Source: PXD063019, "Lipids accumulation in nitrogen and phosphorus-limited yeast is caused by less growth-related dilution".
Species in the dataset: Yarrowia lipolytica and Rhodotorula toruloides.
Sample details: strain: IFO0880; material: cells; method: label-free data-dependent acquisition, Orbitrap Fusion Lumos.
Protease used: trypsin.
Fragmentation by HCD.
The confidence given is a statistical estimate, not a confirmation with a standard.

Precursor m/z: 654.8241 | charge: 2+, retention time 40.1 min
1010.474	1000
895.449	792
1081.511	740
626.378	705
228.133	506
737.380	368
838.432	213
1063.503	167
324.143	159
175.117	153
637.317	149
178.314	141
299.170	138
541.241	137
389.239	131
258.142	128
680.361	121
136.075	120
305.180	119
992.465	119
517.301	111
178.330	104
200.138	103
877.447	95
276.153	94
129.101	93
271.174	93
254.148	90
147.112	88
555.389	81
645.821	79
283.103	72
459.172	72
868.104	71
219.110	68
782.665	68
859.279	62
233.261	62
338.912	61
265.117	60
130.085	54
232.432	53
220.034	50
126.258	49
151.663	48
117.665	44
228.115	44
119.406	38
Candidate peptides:
1. GGIADGTGYQLEK	99%
Modified residues: none; Monoisotopic mass: 1307.6357 Da; Share of listed intensity explained: 66%; Bonds covered: 10 of 12; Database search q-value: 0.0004; Measured neutral mass: 1307.634 Da
Fragment annotation: y(9) (1010.474), y(8) (895.449), y(10) (1081.511), b(3) (228.133), y(6) (737.380), y(7) (838.432), y(10)-H2O (1063.503), b(4) (299.170), y(3) (389.239), y(2)-H2O (258.142), y(5) (680.361), immonium Y (136.075), y(9)-H2O (992.465), y(4) (517.301), a(3) (200.138), y(8)-H2O (877.447), y(2) (276.153), y(1)-H2O (129.101), a(4) (271.174), y(1) (147.112), parent-H2O(2+) (645.821), y(1)-NH3 (130.085)